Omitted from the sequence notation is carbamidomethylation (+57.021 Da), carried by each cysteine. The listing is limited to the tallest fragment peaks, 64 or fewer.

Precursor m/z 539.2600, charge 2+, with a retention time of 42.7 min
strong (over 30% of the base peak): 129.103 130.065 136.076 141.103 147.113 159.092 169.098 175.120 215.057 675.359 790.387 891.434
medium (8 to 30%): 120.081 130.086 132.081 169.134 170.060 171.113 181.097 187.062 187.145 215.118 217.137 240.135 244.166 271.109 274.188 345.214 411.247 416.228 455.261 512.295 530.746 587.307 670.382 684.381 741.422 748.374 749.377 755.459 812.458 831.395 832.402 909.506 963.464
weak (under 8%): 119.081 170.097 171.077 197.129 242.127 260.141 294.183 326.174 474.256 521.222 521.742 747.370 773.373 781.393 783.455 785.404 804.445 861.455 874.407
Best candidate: WTDYTHVR, probability 99%
Modified residues: none | Chemical formula: C49H68N14O14 | Share of listed intensity explained: 36% | Cleavages seen: 7 of 7 | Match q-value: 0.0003 | Organism: Bombyx mori | Neutral mass: 1076.505 Da | Order taken from the database: none
Annotated peaks: {"immonium Y": 136.08, "immonium W": 159.09, "y1": 175.12, "a2": 260.14, "y2": 274.19, "y3": 411.25, "y4": 512.30, "precursor-NH3++": 530.75, "y5": 675.36, "y6": 790.39, "y7-NH3": 874.41, "y7": 891.43}

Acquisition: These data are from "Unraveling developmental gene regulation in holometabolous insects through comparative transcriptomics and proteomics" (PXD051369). The sample comes from Bombyx mori. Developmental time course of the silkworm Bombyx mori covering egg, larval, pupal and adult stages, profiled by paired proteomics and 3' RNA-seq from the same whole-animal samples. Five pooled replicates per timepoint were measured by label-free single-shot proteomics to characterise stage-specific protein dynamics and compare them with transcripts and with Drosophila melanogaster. Sample details: material: whole animal; time: pupa, day 3 post-pupation; stage: pupa. Proteins were proteolysed with trypsin. MS2 spectra: HCD, acquired on Orbitrap Exploris 480.